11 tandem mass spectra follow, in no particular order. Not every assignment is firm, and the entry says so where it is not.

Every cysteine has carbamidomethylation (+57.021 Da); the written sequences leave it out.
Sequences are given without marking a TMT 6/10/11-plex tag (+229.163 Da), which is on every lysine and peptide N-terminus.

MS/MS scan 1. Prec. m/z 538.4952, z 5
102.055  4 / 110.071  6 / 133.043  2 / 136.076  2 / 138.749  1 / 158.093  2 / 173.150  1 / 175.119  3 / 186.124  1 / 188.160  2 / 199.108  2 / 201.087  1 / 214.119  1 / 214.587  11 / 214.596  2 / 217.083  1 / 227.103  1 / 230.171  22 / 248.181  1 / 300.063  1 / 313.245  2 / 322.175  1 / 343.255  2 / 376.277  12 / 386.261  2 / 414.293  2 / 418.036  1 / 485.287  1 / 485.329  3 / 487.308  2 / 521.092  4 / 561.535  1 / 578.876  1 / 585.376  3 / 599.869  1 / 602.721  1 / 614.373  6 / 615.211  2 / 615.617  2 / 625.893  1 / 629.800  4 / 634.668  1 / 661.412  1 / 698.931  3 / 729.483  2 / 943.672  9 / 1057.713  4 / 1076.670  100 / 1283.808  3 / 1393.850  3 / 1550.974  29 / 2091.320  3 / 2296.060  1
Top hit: IAAESSENVDCPENPKIK [0.90]
Precursor mass error: -0.5 ppm; Neutral mass: 2687.440 Da; Order not shown by the fragments: S5-C11, P12-E13, P15-I17
Matched peaks: whole tag = 230.171 | y1 = 376.277 | y4 = 943.672 | b4 = 614.373 | imm. E = 102.055 | y5 = 1057.713 | b3 = 485.329 | y7 = 1283.808 | imm. C(cam) = 133.043 | b2 = 414.293 | b1 = 343.255

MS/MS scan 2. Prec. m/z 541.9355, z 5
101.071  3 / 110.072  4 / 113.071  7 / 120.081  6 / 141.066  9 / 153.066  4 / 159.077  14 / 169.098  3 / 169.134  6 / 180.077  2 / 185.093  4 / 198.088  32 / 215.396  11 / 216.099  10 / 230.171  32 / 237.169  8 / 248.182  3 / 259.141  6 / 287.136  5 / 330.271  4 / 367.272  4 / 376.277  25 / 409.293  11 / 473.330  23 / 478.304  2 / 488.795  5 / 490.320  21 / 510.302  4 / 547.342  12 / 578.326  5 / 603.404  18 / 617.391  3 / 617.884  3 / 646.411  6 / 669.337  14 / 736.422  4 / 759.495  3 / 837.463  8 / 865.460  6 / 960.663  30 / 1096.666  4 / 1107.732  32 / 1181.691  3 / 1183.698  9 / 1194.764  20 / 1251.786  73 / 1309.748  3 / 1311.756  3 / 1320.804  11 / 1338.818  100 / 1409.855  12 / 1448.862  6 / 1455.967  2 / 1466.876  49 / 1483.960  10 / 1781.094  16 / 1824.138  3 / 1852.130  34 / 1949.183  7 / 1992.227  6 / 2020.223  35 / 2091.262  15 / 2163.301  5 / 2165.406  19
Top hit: TGAAPAKAKPAEAPAAAAPK [0.90]
Precursor mass error: +0.0 ppm; Neutral mass: 2704.641 Da; Order not shown by the fragments: T1-K9, P10-E12
Matched peaks: b15 = 2020.223 | b13 = 1852.130 | whole tag = 230.171 | y1 = 376.277 | y2 = 473.330 | b12 = 1781.094 | b16 = 2091.262 | b9 = 1483.960 | y2++ = 237.169 | b14 = 1949.183 | a15 = 1992.227 | a13 = 1824.138 | a9 = 1455.967

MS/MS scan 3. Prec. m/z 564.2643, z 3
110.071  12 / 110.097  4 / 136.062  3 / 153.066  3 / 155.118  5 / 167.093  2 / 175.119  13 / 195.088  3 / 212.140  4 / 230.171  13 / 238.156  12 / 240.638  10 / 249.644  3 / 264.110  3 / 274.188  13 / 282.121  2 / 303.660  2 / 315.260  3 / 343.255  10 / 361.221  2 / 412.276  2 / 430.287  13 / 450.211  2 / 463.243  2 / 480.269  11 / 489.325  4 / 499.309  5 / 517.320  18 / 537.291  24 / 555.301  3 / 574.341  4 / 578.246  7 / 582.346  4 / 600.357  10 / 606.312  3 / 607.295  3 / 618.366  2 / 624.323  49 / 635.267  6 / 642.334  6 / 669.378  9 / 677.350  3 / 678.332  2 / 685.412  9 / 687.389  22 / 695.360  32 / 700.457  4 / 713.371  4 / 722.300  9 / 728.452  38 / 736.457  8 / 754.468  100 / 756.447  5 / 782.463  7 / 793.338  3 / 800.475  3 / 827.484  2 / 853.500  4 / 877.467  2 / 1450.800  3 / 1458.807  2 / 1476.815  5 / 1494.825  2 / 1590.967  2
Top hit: LSSTS[Phospho]LASGHS[Phospho]VR [0.90]; LSST[Phospho]SLASGHS[Phospho]VR [0.05]
The peaks do not settle the modification site.
Precursor mass error: +1.2 ppm; Neutral mass: 1689.771 Da; Order not shown by the fragments: S5-L6, H10-S11
Matched peaks, assuming the first: y6-H3PO4 = 624.323 | y7-H3PO4 = 695.360 | y5-H3PO4 = 537.291 | b5-H3PO4 = 687.389 | b3 = 517.320 | whole tag = 230.171 | y1 = 175.119 | b2 = 430.287 | y2 = 274.188 | imm. H = 110.071 | y4-H3PO4 = 480.269 | b1 = 343.255 | y4-H3PO4++ = 240.638 | b4-H2O = 600.357 | y6 = 722.300 | y4 = 578.246 | y5 = 635.267 | b3-H2O = 499.309 | a3 = 489.325 | int SGH-H2O = 264.110 | int GH = 195.088 | y7 = 793.338 | b6-H3PO4 = 800.475 | a1 = 315.260 | b2-H2O = 412.276 | b4 = 618.366 | int SGH = 282.121 | int GH-CO = 167.093

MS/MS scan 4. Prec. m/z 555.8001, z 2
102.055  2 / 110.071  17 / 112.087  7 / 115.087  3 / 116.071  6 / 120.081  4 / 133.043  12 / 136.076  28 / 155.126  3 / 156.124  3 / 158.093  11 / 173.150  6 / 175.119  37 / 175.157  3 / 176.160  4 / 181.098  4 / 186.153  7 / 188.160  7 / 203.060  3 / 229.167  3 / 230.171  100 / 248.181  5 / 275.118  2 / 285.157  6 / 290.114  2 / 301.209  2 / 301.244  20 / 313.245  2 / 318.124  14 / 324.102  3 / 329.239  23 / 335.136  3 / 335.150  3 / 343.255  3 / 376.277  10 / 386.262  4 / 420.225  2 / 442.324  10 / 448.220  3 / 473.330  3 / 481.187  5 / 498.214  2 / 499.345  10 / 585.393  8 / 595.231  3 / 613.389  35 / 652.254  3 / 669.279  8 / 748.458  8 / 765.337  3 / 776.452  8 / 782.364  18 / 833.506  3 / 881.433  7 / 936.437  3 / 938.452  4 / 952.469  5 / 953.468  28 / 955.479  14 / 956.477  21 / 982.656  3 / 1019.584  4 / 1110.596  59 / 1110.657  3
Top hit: VLGNYCR [0.99]
Precursor mass error: +0.2 ppm; Neutral mass: 1109.586 Da; Order not shown by the fragments: none
Matched peaks: whole tag = 230.171 | prec = 1110.596 | y1 = 175.119 | b4 = 613.389 | imm. Y = 136.076 | b1 = 329.239 | a1 = 301.244 | y6 = 782.364 | y2-NH3 = 318.124 | imm. C(cam) = 133.043 | y1-NH3 = 158.093 | b2 = 442.324 | b3 = 499.345 | b5 = 776.452 | y5 = 669.279 | a4 = 585.393 | a5 = 748.458 | imm. R-NH3 = 112.087 | int LGN = 285.157 | y3-NH3 = 481.187 | y4-NH3 = 595.231 | y2 = 335.150 | y6-NH3 = 765.337 | int LGNY = 448.220 | y5-NH3 = 652.254 | int GNY = 335.136 | y3 = 498.214

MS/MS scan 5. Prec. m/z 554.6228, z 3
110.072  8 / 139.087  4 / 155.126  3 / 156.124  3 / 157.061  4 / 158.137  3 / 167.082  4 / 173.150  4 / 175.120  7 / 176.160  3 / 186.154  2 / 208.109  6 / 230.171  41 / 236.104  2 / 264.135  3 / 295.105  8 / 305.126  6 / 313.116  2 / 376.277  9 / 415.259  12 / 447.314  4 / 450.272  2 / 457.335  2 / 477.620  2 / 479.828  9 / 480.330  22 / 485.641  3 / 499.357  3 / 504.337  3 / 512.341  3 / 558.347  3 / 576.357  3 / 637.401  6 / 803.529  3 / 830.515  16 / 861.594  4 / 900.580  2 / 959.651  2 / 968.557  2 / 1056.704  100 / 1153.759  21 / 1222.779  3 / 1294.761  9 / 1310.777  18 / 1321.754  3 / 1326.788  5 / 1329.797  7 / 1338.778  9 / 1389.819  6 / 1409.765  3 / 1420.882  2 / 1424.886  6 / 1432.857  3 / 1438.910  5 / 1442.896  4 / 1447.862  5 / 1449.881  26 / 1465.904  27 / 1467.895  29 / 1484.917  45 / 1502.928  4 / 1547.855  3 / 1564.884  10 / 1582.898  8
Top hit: IRS[Phospho]S[Phospho]PREAK [0.90]
Precursor mass error: -0.2 ppm; Neutral mass: 1660.847 Da; Order not shown by the fragments: I1-R2, P5-R6
Matched peaks: whole tag = 230.171 | y5++ = 415.259 | y1 = 376.277 | y2 = 447.314 | y3 = 576.357 | b2 = 499.357 | y3-H2O = 558.347

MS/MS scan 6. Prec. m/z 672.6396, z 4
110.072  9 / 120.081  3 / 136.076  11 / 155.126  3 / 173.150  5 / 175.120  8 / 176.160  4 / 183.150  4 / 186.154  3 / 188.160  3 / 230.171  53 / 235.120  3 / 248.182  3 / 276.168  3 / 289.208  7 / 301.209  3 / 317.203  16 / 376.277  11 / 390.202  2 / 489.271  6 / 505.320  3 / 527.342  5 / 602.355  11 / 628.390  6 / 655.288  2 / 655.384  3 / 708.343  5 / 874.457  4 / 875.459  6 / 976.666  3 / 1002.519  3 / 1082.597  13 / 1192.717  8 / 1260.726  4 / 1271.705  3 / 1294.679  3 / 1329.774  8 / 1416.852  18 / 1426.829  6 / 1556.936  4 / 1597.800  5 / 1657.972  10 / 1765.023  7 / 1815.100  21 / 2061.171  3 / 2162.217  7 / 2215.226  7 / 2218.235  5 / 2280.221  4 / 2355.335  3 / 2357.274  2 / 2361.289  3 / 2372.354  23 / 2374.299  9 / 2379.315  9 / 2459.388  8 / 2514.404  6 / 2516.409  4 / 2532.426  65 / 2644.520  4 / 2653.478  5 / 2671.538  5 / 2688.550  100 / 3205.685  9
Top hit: SPLTMDQIRPNTELKEK [0.90]
Precursor mass error: -0.1 ppm; Neutral mass: 2686.529 Da; Order not shown by the fragments: P2-L3, M5-D6, I8-R9, P10-K15
Matched peaks: whole tag = 230.171 | y8 = 1416.852 | b1 = 317.203 | y1 = 376.277 | a1 = 289.208 | b4 = 628.390 | b3 = 527.342 | b6 = 874.457 | b7 = 1002.519 | y2 = 505.320 | b9 = 1271.705

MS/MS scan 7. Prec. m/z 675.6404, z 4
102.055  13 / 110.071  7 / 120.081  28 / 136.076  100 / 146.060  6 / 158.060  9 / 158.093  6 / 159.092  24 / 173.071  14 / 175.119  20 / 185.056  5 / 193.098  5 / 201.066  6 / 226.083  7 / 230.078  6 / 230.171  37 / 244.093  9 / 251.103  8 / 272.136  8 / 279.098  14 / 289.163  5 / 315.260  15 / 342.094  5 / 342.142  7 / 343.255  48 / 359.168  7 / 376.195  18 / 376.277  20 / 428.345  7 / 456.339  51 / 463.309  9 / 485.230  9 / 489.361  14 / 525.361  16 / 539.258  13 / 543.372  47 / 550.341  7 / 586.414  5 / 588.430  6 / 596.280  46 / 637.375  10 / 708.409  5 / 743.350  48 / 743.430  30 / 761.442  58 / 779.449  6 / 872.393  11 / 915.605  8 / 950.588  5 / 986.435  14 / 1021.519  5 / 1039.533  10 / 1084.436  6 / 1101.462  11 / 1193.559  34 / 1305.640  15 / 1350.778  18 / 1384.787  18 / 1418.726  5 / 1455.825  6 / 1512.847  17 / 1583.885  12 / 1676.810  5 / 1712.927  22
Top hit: KSQLPAEGDAGAEWAAAVLK [0.90]
Precursor mass error: +2.3 ppm; Neutral mass: 2698.532 Da; Order not shown by the fragments: K1-L4, P5-D9, W14-A17
Matched peaks: whole tag = 230.171 | imm. W = 159.092 | b13 = 1712.927 | y1 = 376.277 | b9 = 1384.787 | b11 = 1512.847 | y2 = 489.361 | imm. E = 102.055 | b12 = 1583.885 | b4 = 915.605 | b10 = 1455.825 | y3 = 588.430

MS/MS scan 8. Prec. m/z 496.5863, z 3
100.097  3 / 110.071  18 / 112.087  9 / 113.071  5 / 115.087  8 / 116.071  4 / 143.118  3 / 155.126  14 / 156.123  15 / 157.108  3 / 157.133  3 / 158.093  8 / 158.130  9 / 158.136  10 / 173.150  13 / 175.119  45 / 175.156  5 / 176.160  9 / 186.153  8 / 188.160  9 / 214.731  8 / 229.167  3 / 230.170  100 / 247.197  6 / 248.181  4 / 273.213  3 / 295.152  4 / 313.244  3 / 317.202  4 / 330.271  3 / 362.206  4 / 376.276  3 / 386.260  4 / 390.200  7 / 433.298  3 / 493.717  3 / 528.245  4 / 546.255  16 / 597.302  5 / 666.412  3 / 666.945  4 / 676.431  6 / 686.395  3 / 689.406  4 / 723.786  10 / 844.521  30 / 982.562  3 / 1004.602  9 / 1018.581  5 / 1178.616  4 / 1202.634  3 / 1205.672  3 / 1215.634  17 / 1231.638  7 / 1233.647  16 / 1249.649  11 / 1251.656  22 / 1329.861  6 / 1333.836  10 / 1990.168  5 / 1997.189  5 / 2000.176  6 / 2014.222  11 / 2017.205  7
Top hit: CSS[Phospho]PKGSAR [0.75]; CS[Phospho]SPKGSAR [0.10]
The peaks do not settle the modification site.
Neutral mass: 1486.737 Da
Matched peaks, assuming the first: whole tag = 230.170 | y1 = 175.119 | y6 = 844.521 | b8-H3PO4 = 1215.634 | b3-H3PO4 = 546.255 | imm. R-NH3 = 112.087 | y1-NH3 = 158.093 | b1 = 390.200 | a1 = 362.206 | y1-H2O = 157.108

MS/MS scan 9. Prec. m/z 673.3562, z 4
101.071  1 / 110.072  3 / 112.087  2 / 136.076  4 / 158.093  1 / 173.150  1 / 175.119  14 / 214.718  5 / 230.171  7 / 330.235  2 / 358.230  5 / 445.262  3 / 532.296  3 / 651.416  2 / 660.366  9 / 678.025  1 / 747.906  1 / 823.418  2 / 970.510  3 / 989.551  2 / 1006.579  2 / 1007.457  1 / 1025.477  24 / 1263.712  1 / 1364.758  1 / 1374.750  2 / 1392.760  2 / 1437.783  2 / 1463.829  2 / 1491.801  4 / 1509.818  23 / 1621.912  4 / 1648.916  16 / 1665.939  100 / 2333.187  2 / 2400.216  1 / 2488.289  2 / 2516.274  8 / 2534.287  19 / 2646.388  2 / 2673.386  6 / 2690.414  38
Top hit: QSSQYSDPKSHGNRPSTTVR [0.90]
Precursor mass error: +0.7 ppm; Neutral mass: 2689.396 Da; Order not shown by the fragments: Q4-Y5, S6-D7, P8-R14, P15-V19
Matched peaks: y13 = 1665.939 | prec = 2690.414 | b7 = 1025.477 | y13-NH3 = 1648.916 | y1 = 175.119 | y6 = 660.366 | whole tag = 230.171 | b1 = 358.230 | imm. Y = 136.076 | imm. H = 110.072 | b2 = 445.262 | b3 = 532.296 | y9-NH3 = 970.510 | a1 = 330.235 | imm. R-NH3 = 112.087 | b5 = 823.418 | y19 = 2333.187 | b7-H2O = 1007.457 | y1-NH3 = 158.093 | imm. Q = 101.071 | b18-NH3 = 2400.216

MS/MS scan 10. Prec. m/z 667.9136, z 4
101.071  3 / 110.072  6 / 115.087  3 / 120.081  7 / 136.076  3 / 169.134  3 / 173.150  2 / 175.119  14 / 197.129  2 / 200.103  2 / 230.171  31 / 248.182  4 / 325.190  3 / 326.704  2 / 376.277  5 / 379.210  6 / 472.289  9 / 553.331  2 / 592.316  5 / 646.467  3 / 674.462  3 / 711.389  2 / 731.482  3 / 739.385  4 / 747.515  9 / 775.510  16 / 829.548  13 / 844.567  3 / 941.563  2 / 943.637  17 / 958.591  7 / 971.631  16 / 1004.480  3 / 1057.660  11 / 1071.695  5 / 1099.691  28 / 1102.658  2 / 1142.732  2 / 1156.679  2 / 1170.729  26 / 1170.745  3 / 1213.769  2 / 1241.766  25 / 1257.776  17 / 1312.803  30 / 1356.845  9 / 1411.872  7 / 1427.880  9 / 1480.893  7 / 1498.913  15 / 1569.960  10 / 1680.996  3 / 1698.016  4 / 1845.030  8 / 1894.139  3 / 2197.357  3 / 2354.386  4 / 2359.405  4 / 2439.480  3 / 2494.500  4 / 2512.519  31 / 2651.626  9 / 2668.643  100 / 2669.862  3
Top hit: SKTPVQAAAVSIVEKPVTR [0.99]
Precursor mass error: -0.1 ppm; Neutral mass: 2667.625 Da; Order not shown by the fragments: S1-K2, P4-V5, P16-T18
Matched peaks: prec = 2668.643 | whole tag = 230.171 | b9 = 1312.803 | b6 = 1099.691 | b7 = 1170.729 | b8 = 1241.766 | y9 = 1257.776 | a5 = 943.637 | b5 = 971.631 | b3 = 775.510 | b11 = 1498.913 | y1 = 175.119 | y5 = 829.548 | y7 = 1057.660 | y13 = 1569.960 | y4 = 472.289 | a3 = 747.515 | y10 = 1356.845 | y11 = 1427.880 | y6 = 958.591 | b11-H2O = 1480.893 | b10 = 1411.872 | a6 = 1071.695 | y14 = 1698.016 | b15 = 2197.357 | y14-NH3 = 1680.996 | b2 = 674.462 | int PVQ = 325.190 | y16 = 1894.139 | int PV-CO = 169.134 | imm. Q = 101.071 | y8 = 1170.745 | a2 = 646.467 | a7 = 1142.732 | y6-NH3 = 941.563 | int PV = 197.129 | int QA = 200.103 | a8 = 1213.769

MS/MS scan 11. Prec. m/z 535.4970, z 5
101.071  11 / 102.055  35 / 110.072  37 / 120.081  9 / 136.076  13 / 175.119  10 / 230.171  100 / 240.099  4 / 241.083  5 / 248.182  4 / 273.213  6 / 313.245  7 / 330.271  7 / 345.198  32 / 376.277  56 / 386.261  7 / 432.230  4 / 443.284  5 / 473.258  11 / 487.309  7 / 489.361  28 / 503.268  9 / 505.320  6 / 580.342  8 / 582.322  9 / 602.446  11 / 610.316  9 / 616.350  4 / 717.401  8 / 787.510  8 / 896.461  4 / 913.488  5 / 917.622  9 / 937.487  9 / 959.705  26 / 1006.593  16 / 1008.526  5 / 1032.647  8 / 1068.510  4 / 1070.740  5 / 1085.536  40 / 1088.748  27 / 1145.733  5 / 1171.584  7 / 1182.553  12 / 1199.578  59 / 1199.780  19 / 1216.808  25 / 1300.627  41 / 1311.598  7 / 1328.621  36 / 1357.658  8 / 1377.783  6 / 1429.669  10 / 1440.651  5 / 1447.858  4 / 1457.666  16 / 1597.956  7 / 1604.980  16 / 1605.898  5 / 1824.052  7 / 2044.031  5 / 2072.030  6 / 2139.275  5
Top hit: DQHFRGDNEEQEKLLK [0.99]
Precursor mass error: -0.2 ppm; Neutral mass: 2672.449 Da; Order not shown by the fragments: F4-R5, G6-D7
Matched peaks: whole tag = 230.171 | b8 = 1199.578 | y1 = 376.277 | a9 = 1300.627 | b7 = 1085.536 | imm. H = 110.072 | b9 = 1328.621 | imm. E = 102.055 | b1 = 345.198 | y2 = 489.361 | y5 = 1088.748 | y4 = 959.705 | y6 = 1216.808 | y6-NH3 = 1199.780 | b10 = 1457.666 | b8-NH3 = 1182.553 | imm. Q = 101.071 | y3 = 602.446 | b2 = 473.258 | a10 = 1429.669 | a3 = 582.322 | b3 = 610.316 | imm. F = 120.081 | int EK = 487.309 | a8 = 1171.584 | b9-NH3 = 1311.598 | b13 = 2072.030 | a13 = 2044.031 | y5-H2O = 1070.740 | b5 = 913.488 | b10-NH3 = 1440.651 | b7-NH3 = 1068.510 | b5-NH3 = 896.461

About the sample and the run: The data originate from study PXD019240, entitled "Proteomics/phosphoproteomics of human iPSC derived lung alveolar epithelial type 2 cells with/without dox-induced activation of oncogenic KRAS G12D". The sample analysed here came from Homo sapiens. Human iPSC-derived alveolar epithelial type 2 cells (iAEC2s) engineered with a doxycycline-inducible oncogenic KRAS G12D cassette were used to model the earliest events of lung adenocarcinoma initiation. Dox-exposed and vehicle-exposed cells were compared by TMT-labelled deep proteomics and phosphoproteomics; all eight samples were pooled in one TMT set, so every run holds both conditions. The digestion used trypsin. The data come from Q Exactive HF-X. Note that fragments of known charge are reported as if singly charged.